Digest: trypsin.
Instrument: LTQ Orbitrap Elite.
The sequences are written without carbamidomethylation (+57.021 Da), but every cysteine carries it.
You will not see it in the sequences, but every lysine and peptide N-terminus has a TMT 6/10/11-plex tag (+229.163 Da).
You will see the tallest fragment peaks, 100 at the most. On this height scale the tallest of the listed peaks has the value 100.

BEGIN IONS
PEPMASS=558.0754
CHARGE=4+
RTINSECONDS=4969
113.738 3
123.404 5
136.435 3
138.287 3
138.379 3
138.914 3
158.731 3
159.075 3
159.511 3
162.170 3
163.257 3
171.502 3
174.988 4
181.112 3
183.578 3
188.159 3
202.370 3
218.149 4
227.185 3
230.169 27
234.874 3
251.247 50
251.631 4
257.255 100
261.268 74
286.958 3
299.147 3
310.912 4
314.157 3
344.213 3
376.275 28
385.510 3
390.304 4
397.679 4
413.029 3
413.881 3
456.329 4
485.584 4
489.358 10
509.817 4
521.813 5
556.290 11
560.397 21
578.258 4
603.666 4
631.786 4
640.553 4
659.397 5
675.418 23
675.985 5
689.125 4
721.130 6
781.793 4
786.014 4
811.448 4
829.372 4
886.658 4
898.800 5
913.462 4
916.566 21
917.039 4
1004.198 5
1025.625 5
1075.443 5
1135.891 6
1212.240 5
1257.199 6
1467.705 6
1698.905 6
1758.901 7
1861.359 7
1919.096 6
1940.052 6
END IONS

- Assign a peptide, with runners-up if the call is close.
  GGPDREKDIQDAIK (prob. 0.99)

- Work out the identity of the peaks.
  {"230.169": "cleaved tag", "344.213": "b2", "376.275": "y1", "489.358": "y2", "556.290": "b4", "560.397": "y3", "675.418": "y4", "916.566": "y6"}

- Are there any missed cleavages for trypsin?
  It contains 2, located after R5 and K7.

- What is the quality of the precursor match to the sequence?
  A theoretical m/z of 558.0756 puts the error at -0.4 ppm.

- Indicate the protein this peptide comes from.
  Uncharacterized protein (MGAL_10B004155, A0A8B6H9Y8), residues 25 to 38.